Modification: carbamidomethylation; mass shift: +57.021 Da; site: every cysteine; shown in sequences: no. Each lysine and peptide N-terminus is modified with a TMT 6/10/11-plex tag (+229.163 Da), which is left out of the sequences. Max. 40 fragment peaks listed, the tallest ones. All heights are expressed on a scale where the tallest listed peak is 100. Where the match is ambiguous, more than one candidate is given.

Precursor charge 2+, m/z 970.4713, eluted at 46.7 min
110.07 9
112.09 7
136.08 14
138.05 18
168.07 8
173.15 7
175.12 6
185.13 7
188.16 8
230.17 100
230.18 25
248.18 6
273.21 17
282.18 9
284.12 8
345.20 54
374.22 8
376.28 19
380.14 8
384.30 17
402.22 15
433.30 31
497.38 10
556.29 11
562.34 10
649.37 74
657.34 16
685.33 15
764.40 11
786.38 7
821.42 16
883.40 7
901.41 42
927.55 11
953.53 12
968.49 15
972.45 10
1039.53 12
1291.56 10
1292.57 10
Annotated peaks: 230.17 [cleaved tag]; 284.12 [PGE internal]; 345.20 [b1+]; 374.22 [a2+]; 376.28 [y1+]; 402.22 [b2+]; 433.30 [y2+]; 556.29 [b4+]; 562.34 [y3+]; 649.37 [y4+]; 657.34 [a5+]; 685.33 [b5+]; 764.40 [y5+]; 786.38 [b6+]; 821.42 [y6+]; 883.40 [b7-H2O+]; 901.41 [b7+]; 968.49 [y7+]; 972.45 [b8+]; 1039.53 [y8+]; 1291.56 [b11+]; 1292.57 [b11+ iso1]
Proposed sequence: DGPGETDAFGN[+0.9840]SEGK
Reliability: near certain, 99%
Monoisotopic mass: 1938.9213 Da | Explained intensity: 72% | Bond coverage: 13 of 14 | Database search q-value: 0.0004 | From protein: Glutaminase kidney isoform, mitochondrial (GLS, O94925) | Protein positions: 107-121 | Protein's organism: Homo sapiens | Observed mass: 1938.928 Da

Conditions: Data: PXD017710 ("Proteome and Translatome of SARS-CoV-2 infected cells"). Species of origin: Homo sapiens. Conditions of this sample: run type: fraction series; material: cells; fraction: 1. Digestion: trypsin. Instrument: Q Exactive HF; fragmentation: HCD.